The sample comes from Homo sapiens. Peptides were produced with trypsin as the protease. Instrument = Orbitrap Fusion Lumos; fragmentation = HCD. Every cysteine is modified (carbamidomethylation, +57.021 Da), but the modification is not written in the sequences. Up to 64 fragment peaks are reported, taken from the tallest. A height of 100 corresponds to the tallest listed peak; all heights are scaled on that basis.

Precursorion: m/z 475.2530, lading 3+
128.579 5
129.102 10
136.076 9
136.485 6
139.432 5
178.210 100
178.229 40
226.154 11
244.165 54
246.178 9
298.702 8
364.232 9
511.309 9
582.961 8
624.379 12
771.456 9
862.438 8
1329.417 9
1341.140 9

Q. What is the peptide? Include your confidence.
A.
#1 LLHFLFMYDPK, very strong, 99%

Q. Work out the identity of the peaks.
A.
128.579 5 [none]
129.102 10 [y1-H2O]
136.076 9 [imm. Y]
136.485 6 [none]
139.432 5 [none]
178.210 100 [none]
178.229 40 [none]
226.154 11 [y2-H2O]
244.165 54 [y2]
246.178 9 [none]
298.702 8 [none]
364.232 9 [b3]
511.309 9 [b4]
582.961 8 [none]
624.379 12 [b5]
771.456 9 [b6]
862.438 8 [none]
1329.417 9 [none]
1341.140 9 [none]

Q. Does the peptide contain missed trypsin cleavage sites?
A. None present.

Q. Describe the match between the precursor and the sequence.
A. That is an error of +0.1 ppm, since the calculated m/z is 475.2529.

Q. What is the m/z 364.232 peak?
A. m/z: 364.232 | Ion: b3 | Description: the first 3 residues (LLH), charge 1+